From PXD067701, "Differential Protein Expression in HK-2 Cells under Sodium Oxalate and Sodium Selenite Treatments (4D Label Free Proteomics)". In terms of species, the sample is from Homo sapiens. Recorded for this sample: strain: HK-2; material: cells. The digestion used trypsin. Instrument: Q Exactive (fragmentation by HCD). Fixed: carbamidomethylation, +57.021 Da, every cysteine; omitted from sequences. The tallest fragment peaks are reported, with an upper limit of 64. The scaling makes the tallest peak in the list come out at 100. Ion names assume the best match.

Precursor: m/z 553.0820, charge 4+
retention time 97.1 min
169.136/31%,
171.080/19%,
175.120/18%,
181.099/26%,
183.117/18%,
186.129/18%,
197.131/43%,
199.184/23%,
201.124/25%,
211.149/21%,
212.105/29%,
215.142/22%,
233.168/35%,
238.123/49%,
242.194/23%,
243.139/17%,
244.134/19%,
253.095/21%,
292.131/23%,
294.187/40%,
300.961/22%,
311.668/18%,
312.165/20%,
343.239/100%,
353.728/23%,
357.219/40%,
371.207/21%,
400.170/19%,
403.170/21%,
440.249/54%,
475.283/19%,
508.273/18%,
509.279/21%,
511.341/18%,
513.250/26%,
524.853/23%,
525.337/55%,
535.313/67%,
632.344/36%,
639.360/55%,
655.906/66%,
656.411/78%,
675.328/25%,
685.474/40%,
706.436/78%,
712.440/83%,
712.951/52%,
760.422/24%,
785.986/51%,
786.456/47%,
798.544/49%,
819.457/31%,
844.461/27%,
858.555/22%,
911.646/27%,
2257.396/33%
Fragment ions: b2 242.194, b6-NH3²⁺ 311.668, y3 343.239, b3 357.219, FDH internal 400.170, y9²⁺ 524.853, b6 639.360, y11²⁺ 655.906, y11²⁺ M+1 656.411, y6 685.474, y12²⁺ 712.440, y13²⁺ 785.986, y7 798.544, y8 911.646
Proposed peptide: LKDPNAFLFDHLLTLKPVK
Estimated probability: 0.99
Mods: none | Molecular formula: C106H169N25O26 | Matched intensity: 35% | Cleavages seen: 10 of 18 | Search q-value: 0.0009 | From protein: Eukaryotic translation initiation factor 3 subunit M (EIF3M, Q7L2H7) | Location: 212-230 | Species: Homo sapiens | Measured neutral mass: 2208.299 Da